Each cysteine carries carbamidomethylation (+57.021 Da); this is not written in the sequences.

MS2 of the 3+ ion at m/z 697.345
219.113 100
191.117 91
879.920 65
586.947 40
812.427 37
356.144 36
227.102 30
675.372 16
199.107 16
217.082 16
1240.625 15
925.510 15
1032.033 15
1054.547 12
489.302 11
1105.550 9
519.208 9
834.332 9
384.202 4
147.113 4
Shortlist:
#1 AFIPEEYWEIHADLGTAK	99%
Modifications: none
Monoisotopic mass: 2089.0157 Da
Backbone bonds with an ion: 9 of 17
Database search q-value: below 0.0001
Source protein: DNA topoisomerase 1 (topA, Q88KZ9)
Location: 219-236
Species: Pseudomonas putida
Precursor neutral mass: 2089.013 Da
Residues the ladder does not order: A1-F2, P4-Y7, A12-D13, L14-A17
Fragment annotation: y1 147.113; y5 489.302; y7 675.372; y8 812.427; y9 925.510; y10 1054.547; y11 1240.625; y15++ 879.920; y15+++ 586.947; b2 219.113; a2 191.117; internal PE-CO 199.107; internal PE 227.102; internal PEE 356.144; internal PEEY 519.208; internal PEEYWE 834.332

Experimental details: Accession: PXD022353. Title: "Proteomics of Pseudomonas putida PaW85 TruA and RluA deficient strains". The biological material was derived from Pseudomonas putida KT2440. Sample details: strain: PaW85 (KT2440 isogenic); material: whole cells; genotype: wild type; medium: M9 glucose + casamino acids; time: mid-log phase. Proteolytic enzyme: trypsin. Spectra from LTQ Orbitrap XL.